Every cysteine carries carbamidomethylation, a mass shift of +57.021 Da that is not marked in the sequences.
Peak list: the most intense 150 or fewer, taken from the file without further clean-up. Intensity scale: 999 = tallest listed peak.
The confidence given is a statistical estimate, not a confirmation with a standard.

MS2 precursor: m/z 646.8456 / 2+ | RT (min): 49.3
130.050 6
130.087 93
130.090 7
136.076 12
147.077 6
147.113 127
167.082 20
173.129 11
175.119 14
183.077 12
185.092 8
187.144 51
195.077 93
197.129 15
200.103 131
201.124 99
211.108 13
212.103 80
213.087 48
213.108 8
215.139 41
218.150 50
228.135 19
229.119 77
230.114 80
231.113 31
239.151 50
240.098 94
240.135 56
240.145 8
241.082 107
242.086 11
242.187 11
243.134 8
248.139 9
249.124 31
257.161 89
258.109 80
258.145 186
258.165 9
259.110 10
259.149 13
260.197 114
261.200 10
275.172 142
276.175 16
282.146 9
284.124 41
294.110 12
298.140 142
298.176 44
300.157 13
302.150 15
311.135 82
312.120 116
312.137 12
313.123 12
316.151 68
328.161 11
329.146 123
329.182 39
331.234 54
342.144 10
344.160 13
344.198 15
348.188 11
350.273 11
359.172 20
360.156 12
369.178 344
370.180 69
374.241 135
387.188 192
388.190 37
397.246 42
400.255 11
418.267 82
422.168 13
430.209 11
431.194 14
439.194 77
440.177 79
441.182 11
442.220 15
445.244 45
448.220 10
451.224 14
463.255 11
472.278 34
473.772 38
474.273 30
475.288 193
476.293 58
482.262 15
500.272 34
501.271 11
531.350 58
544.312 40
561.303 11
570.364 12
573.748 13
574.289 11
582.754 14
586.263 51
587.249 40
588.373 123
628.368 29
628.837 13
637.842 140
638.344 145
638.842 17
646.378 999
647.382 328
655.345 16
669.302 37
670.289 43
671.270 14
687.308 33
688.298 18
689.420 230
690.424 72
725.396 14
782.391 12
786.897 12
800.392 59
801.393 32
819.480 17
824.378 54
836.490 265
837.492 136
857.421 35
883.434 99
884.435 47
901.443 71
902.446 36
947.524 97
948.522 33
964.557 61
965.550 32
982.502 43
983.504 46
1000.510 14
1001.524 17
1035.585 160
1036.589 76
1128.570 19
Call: QEAQFTLTVQK (0.99)
Elemental formula: C57H93N15O19 | Theoretical neutral mass: 1291.6772 Da | Precursor error: -0.4 ppm | Intensity explained: 50% | Backbone bonds with an ion: 9 of 10 | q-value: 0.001 | From protein: Titin (Ttn, A2ASS6) | Location: 34431-34441 | Protein's organism: Mus musculus | Order not shown by the fragments: Q1-E2
Interpreted peaks: 147.113 is y1; 275.172 is y2; 374.241 is y3; 475.288 is y4; 588.373 is y5; 689.420 is y6; 836.490 is y7; 1035.585 is y9; 258.109 is b2; 329.146 is b3; 130.087 is y1-NH3; 257.161 is y2-H2O; 258.145 is y2-NH3; 570.364 is y5-H2O; 947.524 is y8-NH3; 473.772 is y8-H2O^2; 240.098 is b2-H2O; 241.082 is b2-NH3; 311.135 is b3-H2O; 312.120 is b3-NH3; 439.194 is b4-H2O; 440.177 is b4-NH3; 586.263 is b5-H2O; 587.249 is b5-NH3; 687.308 is b6-H2O; 688.298 is b6-NH3; 800.392 is b7-H2O; 901.443 is b8-H2O; 1000.510 is b9-H2O; 1128.570 is b10-H2O; 230.114 is a2; 637.842 is precursor-H2O^2; 173.129 is internal-TV-CO; 187.144 is internal-TL-CO; 197.129 is internal-TL-H2O; 200.103 is internal-AQ; 201.124 is internal-TV; 215.139 is internal-TL; 228.135 is internal-VQ; 231.113 is internal-FT-H2O; 249.124 is internal-FT; 329.182 is internal-TVQ; 448.220 is internal-AQFT; 463.255 is internal-FTLT; 242.086 is b2-NH3 iso1; 258.165 is y2-H2O iso1; 259.110 is b2 iso1; 259.149 is y2-NH3 iso1; 276.175 is y2 iso1; 312.137 is b3-H2O iso1; 313.123 is b3-NH3 iso1; 441.182 is b4-NH3 iso1; 474.273 is y8-H2O^2 iso1; 476.293 is y4 iso1; 638.344 is precursor-H2O^2 iso1; 638.842 is precursor-H2O^2 iso2; 690.424 is y6 iso1; 801.393 is b7-H2O iso1; 837.492 is y7 iso1; 902.446 is b8-H2O iso1; 948.522 is y8-NH3 iso1; 1036.589 is y9 iso1

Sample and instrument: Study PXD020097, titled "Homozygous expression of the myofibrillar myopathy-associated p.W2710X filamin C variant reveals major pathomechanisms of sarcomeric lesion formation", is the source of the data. The sample was sourced from Mus musculus. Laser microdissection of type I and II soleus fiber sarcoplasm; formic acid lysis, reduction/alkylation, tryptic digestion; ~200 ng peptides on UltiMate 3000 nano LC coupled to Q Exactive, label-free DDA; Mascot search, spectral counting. The sample: material: soleus muscle fiber sarcoplasm, laser-microdissected; extract: tryptic digest. Protein digestion was performed with trypsin. Instrument: Q Exactive.